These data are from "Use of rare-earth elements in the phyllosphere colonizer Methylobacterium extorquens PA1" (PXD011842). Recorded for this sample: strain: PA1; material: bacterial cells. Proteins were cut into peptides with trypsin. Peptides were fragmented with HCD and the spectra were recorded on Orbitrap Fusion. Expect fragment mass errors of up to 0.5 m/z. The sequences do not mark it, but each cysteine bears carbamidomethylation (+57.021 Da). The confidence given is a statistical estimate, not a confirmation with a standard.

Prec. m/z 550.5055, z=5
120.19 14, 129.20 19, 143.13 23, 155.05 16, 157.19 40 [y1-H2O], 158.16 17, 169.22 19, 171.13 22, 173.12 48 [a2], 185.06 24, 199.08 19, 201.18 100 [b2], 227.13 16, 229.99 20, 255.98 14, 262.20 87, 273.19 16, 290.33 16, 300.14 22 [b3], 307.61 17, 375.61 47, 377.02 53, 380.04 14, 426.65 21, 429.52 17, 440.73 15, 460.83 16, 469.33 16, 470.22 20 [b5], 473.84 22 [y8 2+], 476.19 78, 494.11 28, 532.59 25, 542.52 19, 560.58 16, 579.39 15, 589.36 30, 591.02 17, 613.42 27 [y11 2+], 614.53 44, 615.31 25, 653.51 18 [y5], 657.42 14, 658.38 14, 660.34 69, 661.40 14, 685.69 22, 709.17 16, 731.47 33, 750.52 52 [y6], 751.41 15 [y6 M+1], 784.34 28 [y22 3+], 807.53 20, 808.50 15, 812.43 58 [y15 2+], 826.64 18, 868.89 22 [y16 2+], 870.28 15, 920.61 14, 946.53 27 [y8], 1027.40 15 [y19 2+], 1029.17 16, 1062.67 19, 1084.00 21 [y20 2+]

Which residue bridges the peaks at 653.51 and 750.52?
They sit 97.01 apart, and that matches proline (P) (residue mass 97.05).

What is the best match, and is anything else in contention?
1. AEVVALIDAMLGSRPHAAPVPLDHLR 0.99

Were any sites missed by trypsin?
No, none.